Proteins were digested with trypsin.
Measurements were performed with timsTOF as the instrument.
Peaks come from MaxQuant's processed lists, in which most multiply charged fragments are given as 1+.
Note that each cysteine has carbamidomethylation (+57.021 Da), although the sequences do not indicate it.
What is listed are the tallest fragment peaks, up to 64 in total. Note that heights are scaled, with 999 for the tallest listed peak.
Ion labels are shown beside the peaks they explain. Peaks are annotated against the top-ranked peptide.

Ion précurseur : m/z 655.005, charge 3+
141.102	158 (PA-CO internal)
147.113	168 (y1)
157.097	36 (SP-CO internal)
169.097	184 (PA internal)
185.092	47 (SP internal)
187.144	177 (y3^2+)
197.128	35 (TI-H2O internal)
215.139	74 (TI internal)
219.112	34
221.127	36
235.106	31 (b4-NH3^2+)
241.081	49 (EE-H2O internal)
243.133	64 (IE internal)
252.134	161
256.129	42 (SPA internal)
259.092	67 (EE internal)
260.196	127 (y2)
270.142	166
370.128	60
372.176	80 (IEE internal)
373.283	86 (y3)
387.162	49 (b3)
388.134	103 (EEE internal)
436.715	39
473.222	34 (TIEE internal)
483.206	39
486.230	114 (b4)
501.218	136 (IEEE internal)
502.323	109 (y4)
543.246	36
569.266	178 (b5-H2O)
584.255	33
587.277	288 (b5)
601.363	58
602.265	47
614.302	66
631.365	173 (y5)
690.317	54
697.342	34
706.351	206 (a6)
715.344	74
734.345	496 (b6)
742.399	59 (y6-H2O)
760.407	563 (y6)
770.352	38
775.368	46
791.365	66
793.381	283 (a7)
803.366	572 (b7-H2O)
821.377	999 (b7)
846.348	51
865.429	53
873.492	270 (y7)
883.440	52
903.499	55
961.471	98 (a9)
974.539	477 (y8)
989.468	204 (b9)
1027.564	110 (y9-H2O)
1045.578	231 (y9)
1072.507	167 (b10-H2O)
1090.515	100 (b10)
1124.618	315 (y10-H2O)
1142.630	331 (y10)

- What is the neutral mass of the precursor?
  Using (m/z − 1.00728) × 3, the mass is 1961.993 Da.

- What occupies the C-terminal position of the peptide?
  K, lysine.

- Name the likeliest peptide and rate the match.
  DRDVTFSPATIEEELIK - secure

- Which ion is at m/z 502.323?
  m/z 502.323 = y4; the last 4 residues (ELIK), charge 1+.

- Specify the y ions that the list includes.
  y1, y2, y3, y4, y5, y6, y7, y8, y9 and y10.

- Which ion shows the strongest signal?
  The annotation at m/z 821.377 is b7, which stands for the first 7 residues (DRDVTFS), charge 1+.

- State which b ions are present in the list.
  b3, b4, b5, b6, b7, b9 and b10.